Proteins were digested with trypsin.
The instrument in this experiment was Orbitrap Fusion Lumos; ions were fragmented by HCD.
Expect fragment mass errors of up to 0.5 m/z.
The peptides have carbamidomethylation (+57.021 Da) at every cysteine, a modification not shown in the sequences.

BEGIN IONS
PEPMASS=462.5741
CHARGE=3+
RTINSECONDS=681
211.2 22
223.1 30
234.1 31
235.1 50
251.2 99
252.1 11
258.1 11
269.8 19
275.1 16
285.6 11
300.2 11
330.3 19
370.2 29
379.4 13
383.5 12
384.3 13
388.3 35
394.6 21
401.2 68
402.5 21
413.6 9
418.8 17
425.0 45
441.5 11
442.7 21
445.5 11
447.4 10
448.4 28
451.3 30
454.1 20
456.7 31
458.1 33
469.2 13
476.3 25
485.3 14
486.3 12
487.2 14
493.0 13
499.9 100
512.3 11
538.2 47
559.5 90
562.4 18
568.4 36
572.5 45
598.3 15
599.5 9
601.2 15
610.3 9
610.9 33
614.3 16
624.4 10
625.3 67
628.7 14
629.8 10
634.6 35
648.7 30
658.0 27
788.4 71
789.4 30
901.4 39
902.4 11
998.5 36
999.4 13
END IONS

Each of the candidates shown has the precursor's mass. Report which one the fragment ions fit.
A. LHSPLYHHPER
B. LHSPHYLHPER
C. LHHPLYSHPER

Chosen: C (LHHPLYSHPER).

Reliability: 99%
Peak assignments:
  499.9 y8^2
  251.2 b2
  788.4 y6
  401.2 y3
  625.3 y5
  538.2 y4
  425.0 b7^2 or y10^3
  901.4 y7
  998.5 y8
  568.4 y9^2
  388.3 b3
  456.7 precursor-18^3
  223.1 a2
  451.3 y7^2
  789.4 y6 13C
  370.2 b3-18
  394.6 y6^2
  269.8 y4^2
  598.3 b5
  485.3 b4
  999.4 y8 13C
  902.4 y7 13C